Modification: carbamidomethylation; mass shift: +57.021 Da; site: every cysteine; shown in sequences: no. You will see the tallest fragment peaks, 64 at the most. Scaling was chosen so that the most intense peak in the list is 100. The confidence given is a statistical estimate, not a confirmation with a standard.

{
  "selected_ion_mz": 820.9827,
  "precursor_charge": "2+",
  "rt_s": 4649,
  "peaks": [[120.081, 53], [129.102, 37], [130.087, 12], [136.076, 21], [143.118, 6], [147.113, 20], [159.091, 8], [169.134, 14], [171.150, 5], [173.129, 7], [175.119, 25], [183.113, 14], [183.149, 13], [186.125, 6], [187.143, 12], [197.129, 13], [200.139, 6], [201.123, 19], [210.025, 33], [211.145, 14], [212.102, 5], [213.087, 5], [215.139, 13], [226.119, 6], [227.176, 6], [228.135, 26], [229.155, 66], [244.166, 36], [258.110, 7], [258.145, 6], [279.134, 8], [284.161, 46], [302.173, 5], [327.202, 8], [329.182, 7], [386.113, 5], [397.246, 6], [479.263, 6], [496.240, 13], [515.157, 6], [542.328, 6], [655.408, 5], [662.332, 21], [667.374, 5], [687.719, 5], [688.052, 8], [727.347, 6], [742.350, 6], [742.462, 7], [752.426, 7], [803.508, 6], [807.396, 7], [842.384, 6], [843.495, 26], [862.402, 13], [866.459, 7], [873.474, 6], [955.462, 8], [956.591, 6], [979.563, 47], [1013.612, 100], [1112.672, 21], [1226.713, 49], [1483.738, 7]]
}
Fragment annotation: y1 +K = 147.11, y2 +P = 244.17, y5 +ANL = 542.33, y6 +I = 655.41, y8 +TS = 843.50, y9 +L = 956.59, y10 +G = 1013.61, y11 +V = 1112.67, y12 +N = 1226.71, b2 +LS = 201.12, b3 +T = 302.17, y1-H2O = 129.10, y1-NH3 = 130.09, b2-H2O = 183.11, b3-H2O = 284.16, b4-H2O = 397.25, b7-H2O = 667.37, a2 = 173.13, internal INV = 327.20, internal TIN = 329.18
Matches:
  LSTINVGLTSIANLPK	0.99
Error: -0.0 ppm
Matched intensity: 43%

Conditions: The biological material was derived from Homo sapiens. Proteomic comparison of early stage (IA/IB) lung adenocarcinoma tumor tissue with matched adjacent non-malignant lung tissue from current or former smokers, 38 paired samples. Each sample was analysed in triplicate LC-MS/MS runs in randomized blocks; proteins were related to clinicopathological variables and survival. How were the ions fragmented? By HCD.